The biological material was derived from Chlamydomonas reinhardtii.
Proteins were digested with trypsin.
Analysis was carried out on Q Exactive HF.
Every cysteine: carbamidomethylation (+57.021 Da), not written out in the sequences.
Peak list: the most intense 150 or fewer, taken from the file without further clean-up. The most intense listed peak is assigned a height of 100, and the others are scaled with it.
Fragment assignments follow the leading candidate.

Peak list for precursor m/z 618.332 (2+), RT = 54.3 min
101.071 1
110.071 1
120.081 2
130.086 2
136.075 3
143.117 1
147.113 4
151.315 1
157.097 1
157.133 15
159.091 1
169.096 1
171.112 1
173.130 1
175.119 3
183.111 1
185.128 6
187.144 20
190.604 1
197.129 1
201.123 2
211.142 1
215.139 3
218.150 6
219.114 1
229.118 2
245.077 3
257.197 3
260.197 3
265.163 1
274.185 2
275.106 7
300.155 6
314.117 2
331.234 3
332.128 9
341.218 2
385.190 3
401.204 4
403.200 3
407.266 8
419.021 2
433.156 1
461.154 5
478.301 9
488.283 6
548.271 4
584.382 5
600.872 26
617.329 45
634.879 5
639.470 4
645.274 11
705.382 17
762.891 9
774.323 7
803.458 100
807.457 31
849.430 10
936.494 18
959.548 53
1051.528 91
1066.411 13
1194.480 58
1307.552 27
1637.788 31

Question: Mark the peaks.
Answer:
120.081: Imm-F
130.086: y_1-NH3
147.113: y_1
157.133: a_2
185.128: b_2
260.197: y_2
300.155: b_3
401.204: TDIA internal
407.266: y_3
461.154: DETD internal
478.301: y_4
645.274: b_6
807.457: y_7
936.494: y_8
1051.528: y_9

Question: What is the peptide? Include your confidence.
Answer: ALDETDIAFLK
Confidence: 0.99

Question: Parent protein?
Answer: AAA+ ATPase domain-containing protein (CHLRE_14g625400v5, A8IV67), residues 18 to 28.

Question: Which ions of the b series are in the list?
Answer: b2, b3 and b6.